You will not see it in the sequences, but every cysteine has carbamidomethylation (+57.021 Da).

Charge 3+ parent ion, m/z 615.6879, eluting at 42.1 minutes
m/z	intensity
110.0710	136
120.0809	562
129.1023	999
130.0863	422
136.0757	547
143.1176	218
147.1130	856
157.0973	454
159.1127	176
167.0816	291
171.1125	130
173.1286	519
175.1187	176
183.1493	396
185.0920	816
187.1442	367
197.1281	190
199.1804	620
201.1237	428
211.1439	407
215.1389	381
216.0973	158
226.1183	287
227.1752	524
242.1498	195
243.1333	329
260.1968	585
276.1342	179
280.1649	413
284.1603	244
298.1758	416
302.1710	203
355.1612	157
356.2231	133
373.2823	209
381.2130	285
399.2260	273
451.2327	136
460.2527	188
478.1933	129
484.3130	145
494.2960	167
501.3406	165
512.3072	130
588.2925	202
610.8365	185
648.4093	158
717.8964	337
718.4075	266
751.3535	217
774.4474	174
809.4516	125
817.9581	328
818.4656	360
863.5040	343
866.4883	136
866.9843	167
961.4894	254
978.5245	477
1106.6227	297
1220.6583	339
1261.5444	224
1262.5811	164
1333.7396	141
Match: IPSITLNKDSQFQIIK
Assignment confidence: 0.99
Calculated mass: 1844.0407 Da
Backbone bonds with an ion: 14 of 15
Annotated peaks: y1+ (147.1130) | y2+ (260.1968) | y3+ (373.2823) | y3++ (187.1442) | y4+ (501.3406) | y5+ (648.4093) | y7+ (863.5040) | y8+ (978.5245) | y9+ (1106.6227) | y10+ (1220.6583) | y10++ (610.8365) | y11+ (1333.7396) | y12++ (717.8964) | y13++ (774.4474) | y14++ (817.9581) | y15++ (866.4883) | b2+ (211.1439) | b3+ (298.1758) | b5+ (512.3072) | y1-H2O+ (129.1023) | y1-NH3+ (130.0863) | y4-NH3+ (484.3130) | y8-NH3+ (961.4894) | y14-NH3++ (809.4516) | b3-H2O+ (280.1649) | b5-H2O+ (494.2960) | a2+ (183.1493) | int. PS-CO (157.0973) | int. PS-H2O (167.0816) | int. SI-CO (173.1286) | int. PS (185.0920) | int. IT-H2O (197.1281) | int. II-CO (199.1804) | int. SI (201.1237) | int. IT (215.1389) | int. SQ (216.0973) | int. II (227.1752) | int. QI (242.1498) | int. QF (276.1342) | int. SIT-H2O (284.1603) | int. SIT (302.1710) | int. PSIT (399.2260) | int. DSQF (478.1933) | immonium F (120.0809) | y14++ isotope (818.4656) | y15++ isotope (866.9843)

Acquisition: Conditions of this sample: run type: standard. Method used for fragmentation: HCD. The peptides are synthetic standards.